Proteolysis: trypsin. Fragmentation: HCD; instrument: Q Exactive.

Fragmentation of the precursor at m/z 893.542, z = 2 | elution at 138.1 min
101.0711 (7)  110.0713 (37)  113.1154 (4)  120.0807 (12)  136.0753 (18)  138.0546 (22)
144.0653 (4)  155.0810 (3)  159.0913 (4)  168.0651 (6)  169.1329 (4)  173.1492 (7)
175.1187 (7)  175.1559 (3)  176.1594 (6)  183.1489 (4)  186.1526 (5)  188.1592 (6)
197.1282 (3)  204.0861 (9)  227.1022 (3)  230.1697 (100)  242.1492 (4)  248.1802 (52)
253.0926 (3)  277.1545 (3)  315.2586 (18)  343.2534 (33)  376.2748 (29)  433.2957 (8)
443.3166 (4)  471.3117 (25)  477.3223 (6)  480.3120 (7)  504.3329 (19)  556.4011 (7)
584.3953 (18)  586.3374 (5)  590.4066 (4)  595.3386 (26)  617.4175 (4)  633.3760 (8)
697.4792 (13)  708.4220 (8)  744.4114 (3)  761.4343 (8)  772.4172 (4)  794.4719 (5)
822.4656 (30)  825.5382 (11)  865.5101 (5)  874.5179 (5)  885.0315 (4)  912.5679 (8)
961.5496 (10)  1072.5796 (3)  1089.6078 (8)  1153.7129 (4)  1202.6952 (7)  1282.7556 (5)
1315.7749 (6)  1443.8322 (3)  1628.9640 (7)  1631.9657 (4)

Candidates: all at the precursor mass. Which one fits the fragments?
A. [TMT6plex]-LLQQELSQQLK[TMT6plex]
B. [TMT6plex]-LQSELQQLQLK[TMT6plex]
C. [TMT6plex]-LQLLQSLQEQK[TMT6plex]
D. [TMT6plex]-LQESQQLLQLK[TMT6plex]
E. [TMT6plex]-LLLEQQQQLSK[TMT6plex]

C
The counts of b and y ions that match are 6 for A, 6 for B, 18 for C, 6 for D and 3 for E.

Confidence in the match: 99%
Peaks accounted for: [(101.0711, "Q immonium"), (230.1697, "cleaved tag"), (315.2586, "a1"), (343.2534, "b1"), (376.2748, "y1"), (443.3166, "a2"), (471.3117, "b2"), (504.3329, "y2"), (556.4011, "a3"), (584.3953, "b3"), (633.3760, "y3"), (697.4792, "b4"), (744.4114, "y4-NH3"), (761.4343, "y4"), (825.5382, "b5"), (874.5179, "y5"), (885.0315, "precursor-NH3^2"), (912.5679, "b6"), (961.5496, "y6"), (1072.5796, "y7-NH3"), (1089.6078, "y7"), (1153.7129, "b8"), (1202.6952, "y8"), (1282.7556, "b9"), (1315.7749, "y9"), (1443.8322, "y10")]